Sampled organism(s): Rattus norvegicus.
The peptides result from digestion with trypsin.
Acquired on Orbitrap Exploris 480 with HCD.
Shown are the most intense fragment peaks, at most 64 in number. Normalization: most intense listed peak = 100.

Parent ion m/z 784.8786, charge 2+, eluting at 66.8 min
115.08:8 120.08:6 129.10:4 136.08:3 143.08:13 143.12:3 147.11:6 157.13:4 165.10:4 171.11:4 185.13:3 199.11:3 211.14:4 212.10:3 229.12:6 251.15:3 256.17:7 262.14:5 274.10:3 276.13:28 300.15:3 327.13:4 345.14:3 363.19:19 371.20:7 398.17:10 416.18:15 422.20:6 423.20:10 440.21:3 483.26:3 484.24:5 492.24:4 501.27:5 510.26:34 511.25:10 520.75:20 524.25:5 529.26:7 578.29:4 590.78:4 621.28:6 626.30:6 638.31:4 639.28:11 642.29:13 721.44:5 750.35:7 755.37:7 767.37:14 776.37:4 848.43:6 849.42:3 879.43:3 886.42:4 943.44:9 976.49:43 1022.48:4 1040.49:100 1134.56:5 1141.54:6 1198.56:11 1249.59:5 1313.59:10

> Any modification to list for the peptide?
Yes - oxidation on M14.

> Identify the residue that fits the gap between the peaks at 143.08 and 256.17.
Difference 113.09, in line with leucine or isoleucine (L/I) (residue mass 113.08).

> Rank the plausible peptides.
- AALDGTPGMIGYGM(ox)AK [almost certain]

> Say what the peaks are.
115.08 a2 | 129.10 y1-H2O | 136.08 immonium Y | 143.08 b2 | 143.12 int. IG-CO | 147.11 y1 | 157.13 int. AL-CO | 171.11 int. IG | 185.13 int. AL | 199.11 int. TP | 229.12 int. LD | 256.17 b3 | 274.10 int. DGT | 300.15 int. ALD | 371.20 b4 | 422.20 y4 | 501.27 a6 | 511.25 b6-H2O | 520.75 y10 2+ | 529.26 b6 | 578.29 y6-CH4SO | 590.78 y12-H2O 2+ | 642.29 y6 | 755.37 y7 | 776.37 prec-NH3 2+ | 879.43 y9-CH4SO | 886.42 y8 | 943.44 y9 | 976.49 y10-CH4SO | 1040.49 y10 | 1134.56 y12-CH4SO | 1141.54 y11 | 1198.56 y12 | 1249.59 y13-CH4SO | 1313.59 y13

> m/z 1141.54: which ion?
The peak at m/z 1141.54 comes from y11, that is, the last 11 residues (TPGMIGYGMAK), charge 1+.

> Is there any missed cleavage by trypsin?
None present.

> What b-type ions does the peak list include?
b2, b3, b4 and b6.